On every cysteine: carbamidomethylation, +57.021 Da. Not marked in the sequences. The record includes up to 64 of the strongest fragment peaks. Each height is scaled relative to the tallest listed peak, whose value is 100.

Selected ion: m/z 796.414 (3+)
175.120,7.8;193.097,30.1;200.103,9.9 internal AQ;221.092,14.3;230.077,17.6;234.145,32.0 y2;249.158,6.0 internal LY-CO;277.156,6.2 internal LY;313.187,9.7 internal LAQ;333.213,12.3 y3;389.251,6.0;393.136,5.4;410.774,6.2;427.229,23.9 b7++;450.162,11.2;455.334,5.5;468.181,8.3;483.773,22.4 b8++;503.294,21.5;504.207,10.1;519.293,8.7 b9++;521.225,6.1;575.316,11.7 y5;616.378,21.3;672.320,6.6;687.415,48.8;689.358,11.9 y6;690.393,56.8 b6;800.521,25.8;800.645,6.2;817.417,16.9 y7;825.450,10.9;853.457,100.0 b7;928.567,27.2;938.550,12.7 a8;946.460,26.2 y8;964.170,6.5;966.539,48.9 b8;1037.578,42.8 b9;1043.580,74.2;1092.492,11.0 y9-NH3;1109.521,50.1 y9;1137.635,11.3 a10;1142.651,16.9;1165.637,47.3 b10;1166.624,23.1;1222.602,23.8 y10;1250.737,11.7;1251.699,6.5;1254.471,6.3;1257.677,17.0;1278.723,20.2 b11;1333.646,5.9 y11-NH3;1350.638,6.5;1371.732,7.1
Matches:
#1 RVAYSLYLAQLYEQNNQVSK	secure, 99%
Modifications: none
Elemental formula: C107H167N29O33
Calculated monoisotopic mass: 2386.2281 Da
Intensity explained: 57%
Source protein: Nephrocystin 3-like N-terminal domain-containing protein (ASPBRDRAFT_162737, A0A1L9U5M6)
Location: 917-936
Species: Aspergillus brasiliensis
Precursor neutral mass: 2386.220 Da
Probably co-isolated: GYNDVDQLAINTIR (2+, m/z 796.41): 175.12: y1; 221.09: b2; 389.25: y3; 450.16: b4; 503.29: y4; 616.38: y5; 687.42: y6; 1043.58: y9; 1142.65: y10; 1257.68: y11; 1371.73: y12

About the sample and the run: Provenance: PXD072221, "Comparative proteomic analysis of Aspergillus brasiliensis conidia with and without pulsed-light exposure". Sample: Aspergillus brasiliensis CBS 101740. Experimental condition: strain: CBS 101740; material: conidia; treatment: untreated control; dose: 0 J/cm2. Digested with trypsin. The mass spectrometer was Q Exactive HF.